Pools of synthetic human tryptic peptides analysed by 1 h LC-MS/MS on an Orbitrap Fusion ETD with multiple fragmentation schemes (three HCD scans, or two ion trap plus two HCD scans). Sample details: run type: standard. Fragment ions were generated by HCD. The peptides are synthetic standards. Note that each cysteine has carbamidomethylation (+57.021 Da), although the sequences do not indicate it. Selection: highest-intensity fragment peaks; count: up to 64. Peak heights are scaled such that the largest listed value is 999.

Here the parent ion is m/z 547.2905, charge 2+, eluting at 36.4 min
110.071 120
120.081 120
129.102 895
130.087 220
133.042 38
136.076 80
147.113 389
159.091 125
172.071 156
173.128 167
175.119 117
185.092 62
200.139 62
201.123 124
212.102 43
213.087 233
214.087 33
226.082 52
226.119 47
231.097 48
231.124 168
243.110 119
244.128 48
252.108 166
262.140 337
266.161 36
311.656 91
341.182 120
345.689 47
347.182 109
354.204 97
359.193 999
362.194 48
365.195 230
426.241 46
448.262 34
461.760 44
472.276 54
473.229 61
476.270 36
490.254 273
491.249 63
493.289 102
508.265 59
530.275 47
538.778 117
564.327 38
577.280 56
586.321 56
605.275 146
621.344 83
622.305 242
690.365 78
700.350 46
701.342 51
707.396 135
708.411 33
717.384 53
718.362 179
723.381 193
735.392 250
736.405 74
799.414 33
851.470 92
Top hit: NGAKHNIPDK
P(correct): 0.99
Mods: none
Chemical formula: C46H76N16O15
Calculated monoisotopic mass: 1092.5676 Da
Fragment ions:
- 110.071: H immonium
- 129.102: y1-H2O
- 130.087: y1-NH3
- 147.113: y1
- 172.071: b2
- 185.092: int(PD-CO)
- 200.139: int(AK)
- 213.087: int(PD)
- 226.082: b3-NH3
- 243.110: b3
- 244.128: y2-H2O
- 252.108: int(HN)
- 262.140: y2
- 266.161: int(KH)
- 311.656: b6++
- 341.182: y3-H2O
- 359.193: y3
- 362.194: y6++
- 365.195: int(HNI)
- 426.241: y7++
- 461.760: y8++
- 472.276: y4
- 490.254: b5-H2O
- 493.289: int(KHNI)
- 508.265: b5
- 538.778: precursor-NH3++
- 586.321: y5
- 605.275: b6-NH3
- 622.305: b6
- 707.396: a7
- 717.384: b7-H2O
- 718.362: b7-NH3
- 723.381: y6
- 735.392: b7
- 851.470: y7